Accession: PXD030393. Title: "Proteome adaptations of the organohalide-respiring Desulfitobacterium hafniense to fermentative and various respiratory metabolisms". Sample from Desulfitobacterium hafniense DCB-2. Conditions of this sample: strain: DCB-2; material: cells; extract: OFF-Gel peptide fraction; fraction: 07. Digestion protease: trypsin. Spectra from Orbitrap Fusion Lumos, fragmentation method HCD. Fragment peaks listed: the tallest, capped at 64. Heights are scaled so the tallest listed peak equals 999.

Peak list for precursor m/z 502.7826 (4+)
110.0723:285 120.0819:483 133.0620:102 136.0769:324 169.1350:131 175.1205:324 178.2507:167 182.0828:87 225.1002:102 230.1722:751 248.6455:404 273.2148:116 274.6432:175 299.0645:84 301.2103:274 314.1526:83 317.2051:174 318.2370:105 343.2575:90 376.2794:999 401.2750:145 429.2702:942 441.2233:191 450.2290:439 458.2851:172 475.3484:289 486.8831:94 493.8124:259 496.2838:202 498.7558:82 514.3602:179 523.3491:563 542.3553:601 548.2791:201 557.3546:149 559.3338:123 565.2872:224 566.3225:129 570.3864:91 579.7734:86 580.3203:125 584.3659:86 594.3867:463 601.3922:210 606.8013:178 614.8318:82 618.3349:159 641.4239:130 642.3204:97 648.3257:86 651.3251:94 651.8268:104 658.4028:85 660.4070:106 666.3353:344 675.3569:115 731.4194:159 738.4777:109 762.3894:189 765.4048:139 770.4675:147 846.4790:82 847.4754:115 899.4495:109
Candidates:
- HSSDK(tmt)DPFSALAFK(tmt) (prob. 0.99)
Mods: a TMT 6/10/11-plex tag on K5 and a TMT 6/10/11-plex tag on K14 | Precursor error: +9.0 ppm | Share of listed intensity explained: 36% | Taxon: Desulfitobacterium hafniense | Precursor neutral mass: 2007.101 Da | Order taken from the database: H1-S2, S3-D6, F8-A10
Annotated peaks: immonium H at 110.0723, immonium F at 120.0819, b2 at 225.1002, tag ion at 230.1722, y1 at 376.2794, b6-H2O 2+ at 441.2233, b6 2+ at 450.2290, b7 2+ at 498.7558, y2 at 523.3491, y3 at 594.3867, b9-H2O 2+ at 606.8013, b10-H2O 2+ at 642.3204, b10 2+ at 651.3251, b10 2+ isotope at 651.8268, int SDK(tmt)D at 675.3569, b6 at 899.4495